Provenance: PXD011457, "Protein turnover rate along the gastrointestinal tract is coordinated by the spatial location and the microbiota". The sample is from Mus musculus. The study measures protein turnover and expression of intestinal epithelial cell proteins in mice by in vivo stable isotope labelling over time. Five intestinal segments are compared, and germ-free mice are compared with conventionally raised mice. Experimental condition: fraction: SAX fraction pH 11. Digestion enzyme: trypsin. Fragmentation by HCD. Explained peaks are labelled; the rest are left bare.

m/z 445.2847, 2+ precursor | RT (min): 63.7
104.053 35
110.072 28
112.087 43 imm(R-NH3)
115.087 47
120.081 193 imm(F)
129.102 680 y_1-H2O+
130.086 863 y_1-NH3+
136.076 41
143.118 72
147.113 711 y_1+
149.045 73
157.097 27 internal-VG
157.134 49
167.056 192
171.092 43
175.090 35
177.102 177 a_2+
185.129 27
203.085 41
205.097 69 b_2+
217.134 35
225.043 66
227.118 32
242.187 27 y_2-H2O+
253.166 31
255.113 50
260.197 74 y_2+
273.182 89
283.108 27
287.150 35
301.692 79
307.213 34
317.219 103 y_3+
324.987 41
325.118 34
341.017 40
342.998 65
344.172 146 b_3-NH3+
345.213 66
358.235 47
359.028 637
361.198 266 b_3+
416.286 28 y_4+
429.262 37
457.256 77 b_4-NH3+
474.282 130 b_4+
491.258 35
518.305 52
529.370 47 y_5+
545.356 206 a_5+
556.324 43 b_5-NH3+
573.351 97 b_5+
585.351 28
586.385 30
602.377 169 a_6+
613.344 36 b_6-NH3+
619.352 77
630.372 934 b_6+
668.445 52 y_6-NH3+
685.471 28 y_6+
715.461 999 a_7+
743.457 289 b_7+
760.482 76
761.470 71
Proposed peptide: GFRLVGLK
ID confidence: confident
Calculated mass: 888.5545 Da
Precursor mass error: +0.4 ppm
Bond coverage: 6 of 7
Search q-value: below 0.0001
Residues whose order the peaks leave open: G1-F2